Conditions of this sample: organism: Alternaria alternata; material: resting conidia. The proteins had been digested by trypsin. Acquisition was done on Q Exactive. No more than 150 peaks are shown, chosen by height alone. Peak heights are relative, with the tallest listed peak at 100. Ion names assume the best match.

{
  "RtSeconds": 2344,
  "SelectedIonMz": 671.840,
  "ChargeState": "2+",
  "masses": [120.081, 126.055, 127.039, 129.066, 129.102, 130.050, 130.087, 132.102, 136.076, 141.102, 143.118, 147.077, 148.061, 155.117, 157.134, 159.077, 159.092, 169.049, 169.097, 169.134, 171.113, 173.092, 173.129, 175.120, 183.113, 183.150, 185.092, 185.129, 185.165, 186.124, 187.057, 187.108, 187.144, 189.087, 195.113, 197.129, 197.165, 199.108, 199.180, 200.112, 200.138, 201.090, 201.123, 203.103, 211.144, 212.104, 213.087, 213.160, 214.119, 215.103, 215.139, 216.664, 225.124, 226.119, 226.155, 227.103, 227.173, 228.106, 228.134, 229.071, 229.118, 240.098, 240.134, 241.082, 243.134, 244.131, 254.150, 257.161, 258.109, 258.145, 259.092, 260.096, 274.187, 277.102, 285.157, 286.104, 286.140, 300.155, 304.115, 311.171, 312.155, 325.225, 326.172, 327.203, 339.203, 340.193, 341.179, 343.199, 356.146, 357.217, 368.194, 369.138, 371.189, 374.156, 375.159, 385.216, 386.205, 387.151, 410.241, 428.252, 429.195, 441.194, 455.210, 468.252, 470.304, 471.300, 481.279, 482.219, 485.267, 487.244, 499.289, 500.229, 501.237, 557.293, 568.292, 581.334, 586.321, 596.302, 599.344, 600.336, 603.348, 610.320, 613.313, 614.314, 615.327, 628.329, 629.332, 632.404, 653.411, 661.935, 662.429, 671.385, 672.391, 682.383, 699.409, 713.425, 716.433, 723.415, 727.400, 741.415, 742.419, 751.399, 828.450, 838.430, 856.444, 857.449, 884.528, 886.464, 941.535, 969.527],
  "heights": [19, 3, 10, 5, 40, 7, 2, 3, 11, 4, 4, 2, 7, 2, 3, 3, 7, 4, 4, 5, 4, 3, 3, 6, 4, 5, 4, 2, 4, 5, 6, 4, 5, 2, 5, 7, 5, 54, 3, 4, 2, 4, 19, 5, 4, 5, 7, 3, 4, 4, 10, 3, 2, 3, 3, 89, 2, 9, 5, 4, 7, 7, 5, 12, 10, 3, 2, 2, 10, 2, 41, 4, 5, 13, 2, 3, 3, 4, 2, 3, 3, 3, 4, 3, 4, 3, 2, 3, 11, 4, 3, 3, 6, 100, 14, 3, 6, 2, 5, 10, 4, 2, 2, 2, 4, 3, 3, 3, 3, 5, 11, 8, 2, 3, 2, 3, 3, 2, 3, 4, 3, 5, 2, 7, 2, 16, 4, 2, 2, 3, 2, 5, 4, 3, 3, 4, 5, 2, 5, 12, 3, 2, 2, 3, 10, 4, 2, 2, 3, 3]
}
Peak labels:
148.06  y1 +E
277.10  y2 +E
374.16  y3 +P
487.24  y4 +I
229.12  b2 +DI
357.22  b3 +K
428.25  b4 +A
485.27  b5 +G
614.31  b6 +E
727.40  b7 +I
856.44  b8 +E
969.53  b9 +I
130.05  y1-H2O
259.09  y2-H2O
356.15  y3-H2O
339.20  b3-H2O
340.19  b3-NH3
410.24  b4-H2O
468.25  b5-NH3
596.30  b6-H2O
838.43  b8-H2O
201.12  a2
586.32  a6
699.41  a7
828.45  a8
941.54  a9
240.10  internal AGE-H2O
257.16  internal KAG
258.11  internal AGE
300.16  internal GEI
386.21  internal KAGE
260.10  y2-H2O 13C
375.16  y3 13C
857.45  b8 13C
Match: DIKAGEIEIPEE (99%)
PTMs: none
Calculated monoisotopic mass: 1341.6664 Da
Explained intensity: 33%
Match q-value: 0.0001
Source protein: 60S ribosomal protein L12 (AA0117_g1226, A0A177DYG5)
Stretches of unproven order: D1-I2